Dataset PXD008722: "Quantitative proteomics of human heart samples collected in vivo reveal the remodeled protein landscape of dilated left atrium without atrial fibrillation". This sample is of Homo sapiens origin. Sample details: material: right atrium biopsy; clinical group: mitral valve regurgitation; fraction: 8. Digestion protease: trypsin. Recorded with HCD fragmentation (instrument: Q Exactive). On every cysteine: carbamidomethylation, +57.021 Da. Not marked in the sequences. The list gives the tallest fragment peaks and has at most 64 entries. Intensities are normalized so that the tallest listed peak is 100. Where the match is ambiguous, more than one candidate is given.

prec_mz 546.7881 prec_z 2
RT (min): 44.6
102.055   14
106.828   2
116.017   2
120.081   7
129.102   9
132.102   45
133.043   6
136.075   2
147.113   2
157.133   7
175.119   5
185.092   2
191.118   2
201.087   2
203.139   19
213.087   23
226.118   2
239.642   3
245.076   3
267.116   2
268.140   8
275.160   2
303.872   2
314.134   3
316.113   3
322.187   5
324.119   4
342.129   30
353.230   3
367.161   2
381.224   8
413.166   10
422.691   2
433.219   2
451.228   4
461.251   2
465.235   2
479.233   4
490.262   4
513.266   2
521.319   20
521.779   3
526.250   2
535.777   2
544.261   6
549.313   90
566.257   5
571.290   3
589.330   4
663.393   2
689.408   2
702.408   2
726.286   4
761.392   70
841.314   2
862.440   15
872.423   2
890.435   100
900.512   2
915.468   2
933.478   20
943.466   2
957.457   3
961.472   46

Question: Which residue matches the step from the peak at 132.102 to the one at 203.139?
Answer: A residue mass of 71.037, that of alanine (A), matches the observed gap of 71.037.

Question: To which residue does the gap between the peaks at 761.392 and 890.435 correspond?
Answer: Measured gap 129.043 versus residue mass 129.043: a match to glutamate (E).

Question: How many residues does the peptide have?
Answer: 10 residues long.

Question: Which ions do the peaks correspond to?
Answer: imm E (102.055) | y_1 (132.102) | int PD-CO (185.092) | int EA (201.087) | y_2 (203.139) | int PD (213.087) | int DE (245.076) | b_2 (268.140) | b_5(2+) (275.160) | int DEA (316.113) | int PDE-H2O (324.119) | int PDE (342.129) | a_3 (353.230) | b_3 (381.224) | int APDE (413.166) | b_4-NH3 (461.251) | a_5 (521.319) | y_5-H2O (526.250) | y_5 (544.261) | b_5 (549.313) | b_7 (761.392) | a_8 (862.440) | b_8-H2O (872.423) | b_8 (890.435) | a_9 (933.478) | b_9-H2O (943.466) | b_9 (961.472)

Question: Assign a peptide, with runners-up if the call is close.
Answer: {"(pyro)-QRLPAPDEAI": "99%"}

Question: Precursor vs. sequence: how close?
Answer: That is an error of +0.5 ppm, since the calculated m/z is 546.7878.

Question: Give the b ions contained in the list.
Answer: b2, b3, b5, b7, b8 and b9.

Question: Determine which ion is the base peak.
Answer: The peak at m/z 890.435 is the ion b_8, which here means the first 8 residues (QRLPAPDE), charge 1+.